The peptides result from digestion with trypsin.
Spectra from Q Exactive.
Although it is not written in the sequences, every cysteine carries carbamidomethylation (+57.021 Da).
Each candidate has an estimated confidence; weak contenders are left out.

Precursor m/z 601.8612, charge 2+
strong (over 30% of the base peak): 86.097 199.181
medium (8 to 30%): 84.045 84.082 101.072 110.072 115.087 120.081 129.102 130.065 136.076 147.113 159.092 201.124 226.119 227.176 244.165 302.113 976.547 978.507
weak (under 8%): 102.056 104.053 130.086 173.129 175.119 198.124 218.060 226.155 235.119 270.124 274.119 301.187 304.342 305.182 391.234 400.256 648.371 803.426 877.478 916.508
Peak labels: 147.113 (y1 +K); 244.165 (y2 +P); 391.234 (y3 +F); 648.371 (y6 +GTV); 877.478 (y8 +TQ); 976.547 (y9 +V); 227.176 (b2 +II); 129.102 (y1-H2O); 130.086 (y1-NH3); 226.155 (y2-H2O); 199.181 (a2); 173.129 (int VT-CO); 201.124 (int VT); 84.045 (immonium Q-NH3); 84.082 (immonium K-NH3); 86.097 (immonium L/I); 101.072 (immonium Q); 120.081 (immonium F)
ID: IIVTQGTVFPK [very high, 99%]
Modified residues: none
Molecular formula: C57H95N13O15
Intensity explained: 63%
Cleavages seen: 6 of 10
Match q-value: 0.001
Stretches of unproven order: T4-Q5, G6-V8